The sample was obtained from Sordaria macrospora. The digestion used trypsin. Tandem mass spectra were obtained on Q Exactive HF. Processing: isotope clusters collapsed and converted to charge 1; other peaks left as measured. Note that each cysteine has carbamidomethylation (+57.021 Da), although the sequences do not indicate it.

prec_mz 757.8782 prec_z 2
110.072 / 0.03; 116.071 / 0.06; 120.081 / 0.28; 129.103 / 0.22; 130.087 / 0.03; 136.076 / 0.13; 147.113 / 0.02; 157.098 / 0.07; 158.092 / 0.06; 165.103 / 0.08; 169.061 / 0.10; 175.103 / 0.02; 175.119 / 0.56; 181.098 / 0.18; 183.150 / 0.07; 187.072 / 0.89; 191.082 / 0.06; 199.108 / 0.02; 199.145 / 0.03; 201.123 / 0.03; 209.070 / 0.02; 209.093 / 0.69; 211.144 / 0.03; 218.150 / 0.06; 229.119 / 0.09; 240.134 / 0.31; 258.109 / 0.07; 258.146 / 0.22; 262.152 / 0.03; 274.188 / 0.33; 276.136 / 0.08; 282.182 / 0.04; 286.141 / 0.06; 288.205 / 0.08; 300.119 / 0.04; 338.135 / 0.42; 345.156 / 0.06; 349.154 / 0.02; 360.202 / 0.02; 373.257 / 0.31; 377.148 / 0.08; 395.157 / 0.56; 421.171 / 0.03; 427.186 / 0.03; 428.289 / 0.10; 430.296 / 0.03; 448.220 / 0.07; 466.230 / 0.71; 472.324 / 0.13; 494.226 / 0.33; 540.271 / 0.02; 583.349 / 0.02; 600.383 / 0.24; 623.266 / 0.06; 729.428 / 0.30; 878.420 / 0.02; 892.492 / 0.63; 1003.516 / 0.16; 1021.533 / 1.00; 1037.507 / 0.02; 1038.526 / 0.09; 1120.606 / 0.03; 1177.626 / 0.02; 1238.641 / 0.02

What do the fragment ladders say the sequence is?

Neutral mass 1513.742 Da (precursor m/z 757.8782, 2+).

With water plus a proton (19.018) as the starting point, the y ladder from the C-terminus reads:
y1 175.119: +156.101 = R
y2 274.188: +99.069 = V
y3 373.257: +99.069 = V
y4 472.324: +99.067 = V
y5 600.383: +128.059 = Q
y6 729.428: +129.045 = E
y7 892.492: +163.064 = Y
y8 1021.533: +129.041 = E
y9 1120.606: +99.073 = V
y10 1177.626: +57.020 = G
Gap from the last y ion to MH+: 337.12 = an unread stretch

We read the b series from the N-terminus, starting from a proton (1.007):
b2 209.093: +208.086 = a gap, perhaps A + H
b3 338.135: +129.042 = E
b4 395.157: +57.022 = G
b5 494.226: +99.069 = V
b6 623.266: +129.040 = E

Partial sequence: [208.086 Da]EGVEYEQVVVR.

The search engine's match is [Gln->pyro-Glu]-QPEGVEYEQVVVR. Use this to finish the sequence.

208.086 Da is [Gln->pyro-Glu]-QP, whose residues add up to 208.085.
Whole peptide: calculated 1513.741 Da, measured 1513.742.

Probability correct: 99%
Assigned peaks:
- 129.103: int GV-CO
- 136.076: Imm-Y
- 157.098: int GV
- 158.092: y1-NH3
- 169.061: int EG-H2O
- 175.119: y1
- 181.098: a2
- 187.072: int EG
- 191.082: b2-H2O
- 199.145: int VV
- 201.123: int VE-CO
- 209.093: b2
- 229.119: int VE
- 258.109: int EQ
- 274.188: y2
- 286.141: int EGV
- 338.135: b3
- 373.257: y3
- 377.148: b4-H2O
- 395.157: b4
- 421.171: int YEQ
- 466.230: a5
- 472.324: y4
- 494.226: b5
- 600.383: y5
- 623.266: b6
- 729.428: y6
- 892.492: y7
- 1003.516: y8-H2O
- 1021.533: y8
- 1120.606: y9
- 1177.626: y10